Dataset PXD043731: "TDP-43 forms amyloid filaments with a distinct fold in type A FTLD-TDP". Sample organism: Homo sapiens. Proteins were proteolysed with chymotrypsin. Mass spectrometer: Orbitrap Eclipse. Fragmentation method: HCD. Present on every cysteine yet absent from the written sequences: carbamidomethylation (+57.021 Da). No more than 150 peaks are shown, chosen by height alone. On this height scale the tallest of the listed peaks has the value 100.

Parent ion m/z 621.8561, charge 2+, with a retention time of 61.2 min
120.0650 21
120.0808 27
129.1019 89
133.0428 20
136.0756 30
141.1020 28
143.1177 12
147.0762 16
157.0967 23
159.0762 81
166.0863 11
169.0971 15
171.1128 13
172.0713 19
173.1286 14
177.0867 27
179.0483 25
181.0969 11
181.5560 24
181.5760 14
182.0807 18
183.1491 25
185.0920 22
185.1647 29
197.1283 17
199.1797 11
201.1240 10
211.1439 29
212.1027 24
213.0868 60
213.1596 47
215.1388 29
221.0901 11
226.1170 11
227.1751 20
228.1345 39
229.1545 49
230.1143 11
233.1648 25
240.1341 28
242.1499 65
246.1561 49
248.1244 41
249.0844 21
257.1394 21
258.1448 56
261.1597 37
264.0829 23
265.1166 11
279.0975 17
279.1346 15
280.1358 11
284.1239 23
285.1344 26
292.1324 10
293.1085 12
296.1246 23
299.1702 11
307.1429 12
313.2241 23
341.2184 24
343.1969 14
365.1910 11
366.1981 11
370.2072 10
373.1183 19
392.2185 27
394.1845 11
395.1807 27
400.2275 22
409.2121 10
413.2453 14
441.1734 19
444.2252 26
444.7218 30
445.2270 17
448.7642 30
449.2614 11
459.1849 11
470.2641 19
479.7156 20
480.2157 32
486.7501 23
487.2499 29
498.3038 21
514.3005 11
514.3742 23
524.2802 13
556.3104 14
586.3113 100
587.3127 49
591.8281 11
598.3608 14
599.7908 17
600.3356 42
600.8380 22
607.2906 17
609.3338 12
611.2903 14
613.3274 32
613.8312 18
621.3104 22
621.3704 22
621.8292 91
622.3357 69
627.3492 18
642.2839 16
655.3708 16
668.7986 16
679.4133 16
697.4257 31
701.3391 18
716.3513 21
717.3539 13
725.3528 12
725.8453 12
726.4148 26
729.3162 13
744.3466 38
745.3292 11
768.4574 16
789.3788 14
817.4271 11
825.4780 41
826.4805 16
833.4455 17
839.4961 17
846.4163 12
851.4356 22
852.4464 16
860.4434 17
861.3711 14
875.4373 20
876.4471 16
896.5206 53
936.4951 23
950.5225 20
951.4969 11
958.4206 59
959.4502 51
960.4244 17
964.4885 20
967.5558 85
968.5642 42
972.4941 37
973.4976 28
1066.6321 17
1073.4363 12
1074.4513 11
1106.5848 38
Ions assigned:
mz,ion
967.56,b10
159.08,y2-H2O
242.15,b3
258.14,y3-H2O
896.52,b9
968.56,b10 iso1
825.48,b8
228.13,internal AVG
697.43,b7
448.76,b9²⁺
177.09,y2
341.22,b4
313.22,a4
120.07,y1
950.52,b10-NH3
470.26,b5
627.35,y7-H2O
1066.63,b11
679.41,b7-H2O
826.48,b8 iso1
598.36,b6
413.25,b8²⁺
449.26,b9²⁺ iso1
299.17,internal VQA
370.21,internal VQAA
Shortlist: {"AGLVEKVQAAVGT": "secure, 99%"}
PTMs: none
Formula: C54H95N15O18
Theoretical neutral mass: 1241.6980 Da
Matched intensity: 21%
Bonds covered: 10 of 12
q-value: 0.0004
Source protein: Apolipoprotein E (APOE, P02649)
Cleavage: one end was not made by the enzyme